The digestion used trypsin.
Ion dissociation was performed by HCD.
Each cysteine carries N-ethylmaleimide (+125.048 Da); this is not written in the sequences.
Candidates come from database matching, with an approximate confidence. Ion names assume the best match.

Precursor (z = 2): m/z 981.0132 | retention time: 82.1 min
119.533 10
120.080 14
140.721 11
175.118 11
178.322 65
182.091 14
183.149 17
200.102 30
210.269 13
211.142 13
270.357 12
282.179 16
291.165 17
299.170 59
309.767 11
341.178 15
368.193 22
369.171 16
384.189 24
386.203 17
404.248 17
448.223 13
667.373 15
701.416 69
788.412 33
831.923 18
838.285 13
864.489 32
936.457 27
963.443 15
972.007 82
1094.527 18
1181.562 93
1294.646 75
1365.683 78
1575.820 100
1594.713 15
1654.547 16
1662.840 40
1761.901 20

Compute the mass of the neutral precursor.
1960.012 Da. Working: subtract the proton mass 1.00728 from the m/z, then multiply by 2.

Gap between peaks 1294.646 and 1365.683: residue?
The two peaks differ by 71.037; this matches alanine (A), residue mass 71.037.

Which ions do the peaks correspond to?
b2-H2O: 182.091
int. PL-CO: 183.149
b2: 200.102
int. PL: 211.142
int. PLA: 282.179
y3: 291.165
b3: 299.170
b4-H2O: 368.193
b4-NH3: 369.171
b4: 386.203
y4: 404.248
b7: 667.373
y7: 701.416
y15²⁺: 788.412
y16²⁺: 831.923
p-H2O²⁺: 972.007
y10: 1094.527
y11: 1181.562
y12: 1294.646
y13: 1365.683
y15: 1575.820
y16: 1662.840
y17: 1761.901

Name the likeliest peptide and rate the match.
QAVSPLALSDDYPSLLSGK 0.99